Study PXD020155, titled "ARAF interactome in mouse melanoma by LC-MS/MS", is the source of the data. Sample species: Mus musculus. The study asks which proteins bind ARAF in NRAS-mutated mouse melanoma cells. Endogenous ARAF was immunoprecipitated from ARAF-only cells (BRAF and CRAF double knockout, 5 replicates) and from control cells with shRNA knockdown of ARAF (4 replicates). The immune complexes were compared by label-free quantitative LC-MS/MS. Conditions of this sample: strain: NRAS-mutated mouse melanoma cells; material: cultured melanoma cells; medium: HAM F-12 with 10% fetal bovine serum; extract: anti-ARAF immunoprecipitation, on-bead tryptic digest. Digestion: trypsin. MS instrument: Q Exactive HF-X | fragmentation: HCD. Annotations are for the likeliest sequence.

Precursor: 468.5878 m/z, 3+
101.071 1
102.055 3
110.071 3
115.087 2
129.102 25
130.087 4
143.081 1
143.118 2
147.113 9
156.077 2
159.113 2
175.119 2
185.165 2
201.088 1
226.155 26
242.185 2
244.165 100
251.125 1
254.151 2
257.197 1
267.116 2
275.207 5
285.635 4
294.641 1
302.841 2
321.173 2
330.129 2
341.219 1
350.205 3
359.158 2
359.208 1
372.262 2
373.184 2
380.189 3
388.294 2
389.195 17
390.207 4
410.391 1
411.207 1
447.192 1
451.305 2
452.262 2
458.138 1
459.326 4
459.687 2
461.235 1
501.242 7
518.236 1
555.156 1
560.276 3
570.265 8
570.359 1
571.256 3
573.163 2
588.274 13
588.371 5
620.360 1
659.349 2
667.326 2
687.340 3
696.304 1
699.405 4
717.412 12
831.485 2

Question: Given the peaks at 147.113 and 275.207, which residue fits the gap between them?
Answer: Observed 128.094, residue mass 128.095, matched to lysine (K).

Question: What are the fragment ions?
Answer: 101.071 is imm Q, 102.055 is imm E, 129.102 is y1-H2O, 130.087 is y1-NH3, 147.113 is y1, 251.125 is b4^2, 257.197 is y2-H2O, 275.207 is y2, 285.635 is b5-H2O^2, 294.641 is b5^2, 330.129 is int EEA, 350.205 is y6-H2O^2, 359.208 is y6^2, 373.184 is b3, 388.294 is y3, 452.262 is y8^2, 459.326 is y4, 501.242 is b4, 560.276 is a5, 570.265 is b5-H2O, 570.359 is y5-H2O, 588.274 is b5, 588.371 is y5, 659.349 is a6, 687.340 is b6, 699.405 is y6-H2O, 717.412 is y6

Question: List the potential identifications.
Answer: RESQSVEEALKK
Confidence: 99%

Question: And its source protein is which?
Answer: GMP synthase [glutamine-hydrolyzing] (Gmps, Q3THK7), residues 278 to 289.

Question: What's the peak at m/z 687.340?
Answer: The m/z 687.340 peak is b6, meaning the first 6 residues (RESQSV), charge 1+.